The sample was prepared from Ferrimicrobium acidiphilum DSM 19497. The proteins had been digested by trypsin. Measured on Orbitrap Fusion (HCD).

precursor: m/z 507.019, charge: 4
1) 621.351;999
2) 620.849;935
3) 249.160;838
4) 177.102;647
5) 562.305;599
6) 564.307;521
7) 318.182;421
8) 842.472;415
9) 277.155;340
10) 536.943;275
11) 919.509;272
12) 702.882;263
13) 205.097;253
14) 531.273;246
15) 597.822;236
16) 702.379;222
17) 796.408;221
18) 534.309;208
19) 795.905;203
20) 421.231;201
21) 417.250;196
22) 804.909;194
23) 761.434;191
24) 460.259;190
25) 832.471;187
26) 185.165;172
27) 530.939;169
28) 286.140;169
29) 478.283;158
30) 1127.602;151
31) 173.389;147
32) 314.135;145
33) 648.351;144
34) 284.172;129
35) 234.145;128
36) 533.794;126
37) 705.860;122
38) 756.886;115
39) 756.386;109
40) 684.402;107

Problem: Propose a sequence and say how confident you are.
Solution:
1. GFIVPTDTAGFSANLIHHK [99%]

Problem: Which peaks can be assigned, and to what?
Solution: 177.102 is a2 | 205.097 is b2 | 284.172 is y2 | 314.135 is PTD internal | 318.182 is b3 | 417.250 is b4 | 421.231 is y3 | 460.259 is y8^2 | 533.794 is y9^2 | 534.309 is y4 | 536.943 is y15^3 | 562.305 is y10^2 | 597.822 is y11^2 | 648.351 is y12^2 | 705.860 is y13^2 | 756.386 is y14^2 | 756.886 is y14^2 13C | 761.434 is y6 | 795.905 is y15-18^2 | 796.408 is y15-18^2 13C | 804.909 is y15^2 | 832.471 is y7 | 919.509 is y8